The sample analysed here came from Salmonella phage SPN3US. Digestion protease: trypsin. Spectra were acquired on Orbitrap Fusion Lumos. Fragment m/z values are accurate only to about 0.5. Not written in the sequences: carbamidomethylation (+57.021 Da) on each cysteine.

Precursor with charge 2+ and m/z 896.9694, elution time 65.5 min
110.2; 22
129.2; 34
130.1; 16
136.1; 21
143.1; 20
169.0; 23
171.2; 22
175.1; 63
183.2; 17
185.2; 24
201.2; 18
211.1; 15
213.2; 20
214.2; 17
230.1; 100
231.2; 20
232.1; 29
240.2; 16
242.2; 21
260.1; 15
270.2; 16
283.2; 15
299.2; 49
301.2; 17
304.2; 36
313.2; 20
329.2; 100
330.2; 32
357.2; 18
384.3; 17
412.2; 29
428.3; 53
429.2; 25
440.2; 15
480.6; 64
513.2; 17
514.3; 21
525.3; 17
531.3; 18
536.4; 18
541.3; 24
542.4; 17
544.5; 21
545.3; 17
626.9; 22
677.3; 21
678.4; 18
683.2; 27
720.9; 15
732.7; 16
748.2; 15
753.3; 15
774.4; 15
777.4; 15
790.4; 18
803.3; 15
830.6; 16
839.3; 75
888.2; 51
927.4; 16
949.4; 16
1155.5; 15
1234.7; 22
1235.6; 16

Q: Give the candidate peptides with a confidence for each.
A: GLQLLINNHLSGNDER
Probability correct: 99%

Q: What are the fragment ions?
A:
- 175.1: y1
- 888.2: p-H2O 2+
- 299.2: b3
- 304.2: y2
- 412.2: b4
- 110.2: imm H
- 171.2: b2
- 677.3: y6
- 143.1: a2
- 790.4: y7
- 525.3: b5
- 384.3: a4
- 927.4: y8
- 1155.5: y10
- 748.2: y13 2+

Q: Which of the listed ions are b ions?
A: b2, b3, b4 and b5.

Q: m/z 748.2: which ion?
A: The peak at m/z 748.2 is the ion y13 2+, which here means the last 13 residues (LLINNHLSGNDER), charge 2+.